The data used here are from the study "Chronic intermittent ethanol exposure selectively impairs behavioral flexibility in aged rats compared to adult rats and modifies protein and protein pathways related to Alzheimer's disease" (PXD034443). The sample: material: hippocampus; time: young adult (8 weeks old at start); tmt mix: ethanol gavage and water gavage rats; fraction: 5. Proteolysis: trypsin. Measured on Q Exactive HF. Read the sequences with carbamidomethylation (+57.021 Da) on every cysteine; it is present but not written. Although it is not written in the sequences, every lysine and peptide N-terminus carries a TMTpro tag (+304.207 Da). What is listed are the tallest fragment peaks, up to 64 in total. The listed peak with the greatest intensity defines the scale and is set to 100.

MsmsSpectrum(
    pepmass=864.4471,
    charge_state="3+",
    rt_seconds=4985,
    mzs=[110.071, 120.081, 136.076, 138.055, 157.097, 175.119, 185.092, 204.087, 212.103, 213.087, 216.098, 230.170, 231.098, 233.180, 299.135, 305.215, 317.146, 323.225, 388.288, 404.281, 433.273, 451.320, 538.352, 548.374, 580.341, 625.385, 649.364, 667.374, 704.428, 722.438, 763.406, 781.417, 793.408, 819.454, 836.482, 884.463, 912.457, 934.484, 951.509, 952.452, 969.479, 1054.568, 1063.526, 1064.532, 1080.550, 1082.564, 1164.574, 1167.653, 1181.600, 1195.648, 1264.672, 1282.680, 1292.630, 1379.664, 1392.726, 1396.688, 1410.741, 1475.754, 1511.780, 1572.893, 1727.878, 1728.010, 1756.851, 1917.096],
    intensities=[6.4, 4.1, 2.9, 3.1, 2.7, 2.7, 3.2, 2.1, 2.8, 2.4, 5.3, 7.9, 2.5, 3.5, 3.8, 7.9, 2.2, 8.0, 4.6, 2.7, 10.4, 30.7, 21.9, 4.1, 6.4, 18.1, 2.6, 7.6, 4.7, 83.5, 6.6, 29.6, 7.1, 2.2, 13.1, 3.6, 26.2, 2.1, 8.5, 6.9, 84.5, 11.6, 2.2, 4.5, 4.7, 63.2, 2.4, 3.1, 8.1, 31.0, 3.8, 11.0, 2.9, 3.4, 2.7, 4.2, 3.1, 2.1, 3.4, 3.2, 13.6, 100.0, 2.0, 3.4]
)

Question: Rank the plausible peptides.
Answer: QFSNMGLLSQTEDNPSSK
Confidence in the match: 0.99
Alternative assignments: none

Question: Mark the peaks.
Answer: imm(F) (120.081) | internal PS-CO (157.097) | internal PS (185.092) | internal NP (212.103) | internal TE-H2O (213.087) | internal SQ (216.098) | internal TE (231.098) | internal NPS (299.135) | intact tag (305.215) | internal SQT (317.146) | b1 (433.273) | y1 (451.320) | y2 (538.352) | b2 (580.341) | y3 (625.385) | b3-H2O (649.364) | b3 (667.374) | y4-H2O (704.428) | y4 (722.438) | b4-H2O (763.406) | b4 (781.417) | y5-NH3 (819.454) | y5 (836.482) | a5 (884.463) | b5 (912.457) | y6-NH3 (934.484) | y6 (951.509) | b6-NH3 (952.452) | b6 (969.479) | a7 (1054.568) | y7-NH3 (1063.526) | y7 (1080.550) | b7 (1082.564) | y8-NH3 (1164.574) | a8 (1167.653) | y8 (1181.600) | b8 (1195.648) | b9-H2O (1264.672) | b9 (1282.680) | y9-NH3 (1292.630) | y10-NH3 (1379.664) | b10-H2O (1392.726) | y10 (1396.688) | b10 (1410.741) | b11 (1511.780)

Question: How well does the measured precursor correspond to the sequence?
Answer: Compared with the calculated m/z (864.4471), the error amounts to 0.0 ppm.

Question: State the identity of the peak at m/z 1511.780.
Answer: m/z 1511.780 corresponds to b11, i.e. the first 11 residues (QFSNMGLLSQT), charge 1+.

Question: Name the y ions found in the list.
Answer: y1, y2, y3, y4, y5, y6, y7, y8 and y10.